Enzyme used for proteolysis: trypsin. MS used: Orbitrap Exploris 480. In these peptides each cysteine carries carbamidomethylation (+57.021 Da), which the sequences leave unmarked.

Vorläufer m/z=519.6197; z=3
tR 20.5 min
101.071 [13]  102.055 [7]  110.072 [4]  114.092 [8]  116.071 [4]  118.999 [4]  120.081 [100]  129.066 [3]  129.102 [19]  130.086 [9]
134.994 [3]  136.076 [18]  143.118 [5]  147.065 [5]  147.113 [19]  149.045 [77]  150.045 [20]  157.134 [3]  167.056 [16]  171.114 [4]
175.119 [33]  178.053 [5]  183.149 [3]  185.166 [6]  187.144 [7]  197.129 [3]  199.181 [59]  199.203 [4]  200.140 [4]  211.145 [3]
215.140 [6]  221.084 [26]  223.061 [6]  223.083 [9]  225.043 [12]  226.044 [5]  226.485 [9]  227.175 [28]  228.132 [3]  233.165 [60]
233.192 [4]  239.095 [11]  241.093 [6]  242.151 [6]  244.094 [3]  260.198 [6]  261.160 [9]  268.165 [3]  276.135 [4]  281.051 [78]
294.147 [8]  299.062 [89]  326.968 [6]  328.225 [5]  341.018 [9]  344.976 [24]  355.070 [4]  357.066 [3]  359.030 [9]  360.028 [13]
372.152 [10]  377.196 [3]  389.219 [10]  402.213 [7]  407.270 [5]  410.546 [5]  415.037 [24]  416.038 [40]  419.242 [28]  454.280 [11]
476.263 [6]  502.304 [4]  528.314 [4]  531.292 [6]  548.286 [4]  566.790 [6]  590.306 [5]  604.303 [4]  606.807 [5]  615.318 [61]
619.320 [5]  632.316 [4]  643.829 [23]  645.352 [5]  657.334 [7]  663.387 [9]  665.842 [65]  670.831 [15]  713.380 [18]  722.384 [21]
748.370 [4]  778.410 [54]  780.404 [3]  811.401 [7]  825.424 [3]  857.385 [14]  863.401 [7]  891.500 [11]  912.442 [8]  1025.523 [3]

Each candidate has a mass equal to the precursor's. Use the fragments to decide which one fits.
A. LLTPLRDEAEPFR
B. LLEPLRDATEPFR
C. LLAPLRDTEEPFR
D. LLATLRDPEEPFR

A fits best.

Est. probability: 0.99
Assignments: 175.119 is y1, 419.242 is y3, 548.286 is y4, 619.320 is y5, 748.370 is y6, 863.401 is y7, 566.790 is y9++, 615.318 is y10++, 410.546 is y10+++, 665.842 is y11++, 722.384 is y12++, 227.175 is b2, 328.225 is b3, 402.213 is y3-NH3, 606.807 is y10-NH3++, 657.334 is y11-NH3++, 713.380 is y12-H2O++, 407.270 is b4-H2O, 199.181 is a2, 102.055 is Imm-E, 120.081 is Imm-F